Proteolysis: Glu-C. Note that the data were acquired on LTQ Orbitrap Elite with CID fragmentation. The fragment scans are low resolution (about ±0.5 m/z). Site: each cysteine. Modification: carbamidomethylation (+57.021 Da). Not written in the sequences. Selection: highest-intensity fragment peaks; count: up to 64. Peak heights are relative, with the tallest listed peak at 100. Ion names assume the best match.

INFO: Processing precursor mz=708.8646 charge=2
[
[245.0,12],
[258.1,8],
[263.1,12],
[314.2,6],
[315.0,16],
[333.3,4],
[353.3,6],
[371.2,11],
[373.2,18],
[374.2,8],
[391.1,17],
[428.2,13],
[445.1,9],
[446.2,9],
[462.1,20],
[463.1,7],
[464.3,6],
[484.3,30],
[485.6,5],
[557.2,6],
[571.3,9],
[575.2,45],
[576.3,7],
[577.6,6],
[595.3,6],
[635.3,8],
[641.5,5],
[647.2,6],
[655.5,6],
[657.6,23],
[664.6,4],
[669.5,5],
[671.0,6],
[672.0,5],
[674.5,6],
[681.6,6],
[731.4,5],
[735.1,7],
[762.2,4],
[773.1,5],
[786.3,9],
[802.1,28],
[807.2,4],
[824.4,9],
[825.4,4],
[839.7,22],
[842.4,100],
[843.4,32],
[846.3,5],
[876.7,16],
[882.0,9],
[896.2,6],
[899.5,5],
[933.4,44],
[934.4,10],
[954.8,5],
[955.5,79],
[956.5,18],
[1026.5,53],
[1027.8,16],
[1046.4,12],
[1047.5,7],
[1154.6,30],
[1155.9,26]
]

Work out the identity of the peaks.
263.1	y2 +DE
391.1	y3 +Q
462.1	y4 +A
575.2	y5 +L
731.4	y7 +GV
846.3	y8 +D
933.4	y9 +S
1046.4	y10 +I
258.1	b2 +KE
371.2	b3 +I
484.3	b4 +I
571.3	b5 +S
842.4	b8 +DGV
955.5	b9 +L
1026.5	b10 +A
1154.6	b11 +Q
245.0	y2-H2O
373.2	y3-H2O
445.1	y4-NH3
557.2	y5-H2O
353.3	b3-H2O
824.4	b8-H2O
463.1	y4 iso1
576.3	y5 iso1
843.4	b8 iso1
934.4	y9 iso1
956.5	b9 iso1
1047.5	y10 iso1

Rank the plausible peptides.
KEIISDGVLAQDE - confident

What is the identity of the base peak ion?
Identity of m/z 842.4: b8 - the first 8 residues (KEIISDGV), charge 1+.

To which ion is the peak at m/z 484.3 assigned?
m/z 484.3 is due to b4, that is, the first 4 residues (KEII), charge 1+.